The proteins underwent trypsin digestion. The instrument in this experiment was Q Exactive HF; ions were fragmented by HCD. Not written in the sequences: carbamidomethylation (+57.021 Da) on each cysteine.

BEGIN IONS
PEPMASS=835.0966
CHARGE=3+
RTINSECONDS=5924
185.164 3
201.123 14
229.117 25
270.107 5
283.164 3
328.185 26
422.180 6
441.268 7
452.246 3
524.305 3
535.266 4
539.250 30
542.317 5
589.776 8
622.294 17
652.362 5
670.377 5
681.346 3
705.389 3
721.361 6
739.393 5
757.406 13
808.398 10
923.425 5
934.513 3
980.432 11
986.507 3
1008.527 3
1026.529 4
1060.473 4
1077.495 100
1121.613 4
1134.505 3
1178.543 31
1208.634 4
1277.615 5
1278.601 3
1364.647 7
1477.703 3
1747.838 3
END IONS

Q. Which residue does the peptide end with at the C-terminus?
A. Arginine, symbol R.

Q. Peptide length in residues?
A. Residue count: 24.

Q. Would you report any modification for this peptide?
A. Negative.

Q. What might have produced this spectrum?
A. {"DIVLTQSPATLSVTPGDSVSLSCR": "firm, 99%"}

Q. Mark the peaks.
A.
mz,ion
201.123,a2
229.117,b2
270.107,int. PGD
328.185,b3
422.180,y3
441.268,b4
524.305,b5-18
535.266,y4
539.250,y10^2+
542.317,b5
589.776,y11^2+
622.294,y5
652.362,b6-18
670.377,b6
721.361,y6
739.393,b7-18
757.406,b7
808.398,y7
923.425,y8
980.432,y9
1008.527,b10-18
1026.529,b10
1060.473,y10-17
1077.495,y10
1121.613,b11-18
1178.543,y11
1208.634,b12-18
1277.615,y12
1364.647,y13

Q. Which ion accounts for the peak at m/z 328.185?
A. Assignment for m/z 328.185: b3, i.e. the first 3 residues (DIV), charge 1+.

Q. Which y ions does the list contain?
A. y3, y4, y5, y6, y7, y8, y9, y10, y11, y12 and y13.

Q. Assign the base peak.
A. The peak at m/z 1077.495 comes from y10, that is, the last 10 residues (PGDSVSLSCR), charge 1+.

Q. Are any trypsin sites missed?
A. Zero.